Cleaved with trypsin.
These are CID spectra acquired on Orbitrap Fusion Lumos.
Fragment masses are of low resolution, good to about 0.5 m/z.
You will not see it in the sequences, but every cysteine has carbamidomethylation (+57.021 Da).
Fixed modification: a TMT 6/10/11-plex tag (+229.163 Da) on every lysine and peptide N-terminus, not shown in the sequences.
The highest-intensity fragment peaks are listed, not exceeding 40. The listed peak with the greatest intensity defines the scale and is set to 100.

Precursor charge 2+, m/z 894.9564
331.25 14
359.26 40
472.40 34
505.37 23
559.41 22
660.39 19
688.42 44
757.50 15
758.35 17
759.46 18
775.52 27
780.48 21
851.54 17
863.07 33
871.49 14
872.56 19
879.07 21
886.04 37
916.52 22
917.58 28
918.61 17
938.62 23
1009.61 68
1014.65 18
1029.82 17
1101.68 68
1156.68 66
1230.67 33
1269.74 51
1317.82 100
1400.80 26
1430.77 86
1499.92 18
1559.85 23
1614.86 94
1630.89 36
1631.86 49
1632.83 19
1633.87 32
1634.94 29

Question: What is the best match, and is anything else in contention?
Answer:
1. ELSESYAFLMVDR (firm, 99%)

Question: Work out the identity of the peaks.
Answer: 780.48: y6, 851.54: y7, 1014.65: y8, 1101.68: y9, 1230.67: y10, 1317.82: y11, 1430.77: y12, 359.26: b1, 472.40: b2, 559.41: b3, 688.42: b4, 775.52: b5, 938.62: b6, 1009.61: b7, 1156.68: b8, 1269.74: b9, 1400.80: b10, 1499.92: b11, 1614.86: b12, 757.50: b5-H2O, 331.25: a1, 660.39: a4, 886.04: prec-H2O^2

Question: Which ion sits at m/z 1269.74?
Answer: At m/z 1269.74 the ion is b9, which denotes the first 9 residues (ELSESYAFL), charge 1+.